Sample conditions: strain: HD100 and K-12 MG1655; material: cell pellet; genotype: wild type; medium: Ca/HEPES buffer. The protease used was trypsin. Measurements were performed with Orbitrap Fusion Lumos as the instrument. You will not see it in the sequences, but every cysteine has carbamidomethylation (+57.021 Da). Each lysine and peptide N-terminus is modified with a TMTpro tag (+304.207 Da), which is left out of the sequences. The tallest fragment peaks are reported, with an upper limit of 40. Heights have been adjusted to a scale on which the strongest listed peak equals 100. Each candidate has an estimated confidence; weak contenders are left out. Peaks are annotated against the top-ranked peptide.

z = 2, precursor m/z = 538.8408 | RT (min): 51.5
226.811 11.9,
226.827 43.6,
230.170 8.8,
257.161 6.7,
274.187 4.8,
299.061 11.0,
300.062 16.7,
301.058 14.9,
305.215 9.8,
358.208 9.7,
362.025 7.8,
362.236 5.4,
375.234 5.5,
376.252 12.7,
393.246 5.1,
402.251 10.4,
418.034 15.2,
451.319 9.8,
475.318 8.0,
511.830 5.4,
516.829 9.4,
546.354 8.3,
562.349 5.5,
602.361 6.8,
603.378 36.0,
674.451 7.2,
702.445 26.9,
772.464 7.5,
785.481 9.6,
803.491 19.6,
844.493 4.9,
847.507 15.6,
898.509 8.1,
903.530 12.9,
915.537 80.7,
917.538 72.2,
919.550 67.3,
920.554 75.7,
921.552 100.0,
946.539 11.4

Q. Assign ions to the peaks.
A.
- 274.187: y2 +VR
- 375.234: y3 +T
- 602.361: y6 +AGV
- 362.236: b1 +G
- 475.318: b2 +L
- 546.354: b3 +A
- 603.378: b4 +G
- 702.445: b5 +V
- 803.491: b6 +T
- 257.161: y2-NH3
- 358.208: y3-NH3
- 785.481: b6-H2O
- 674.451: a5
- 305.215: tag ion

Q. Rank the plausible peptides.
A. {"GLAGVTVR": "high"}

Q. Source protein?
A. Low specificity L-threonine aldolase protein (lta, Q6MM36), residues 273 to 280.

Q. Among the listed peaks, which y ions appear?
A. y2, y3 and y6.

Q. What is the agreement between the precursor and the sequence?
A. The calculated m/z equals 538.8410; accordingly, the error equals -0.4 ppm.

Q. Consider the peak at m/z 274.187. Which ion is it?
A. At m/z 274.187: y2, corresponding to the last 2 residues (VR), charge 1+.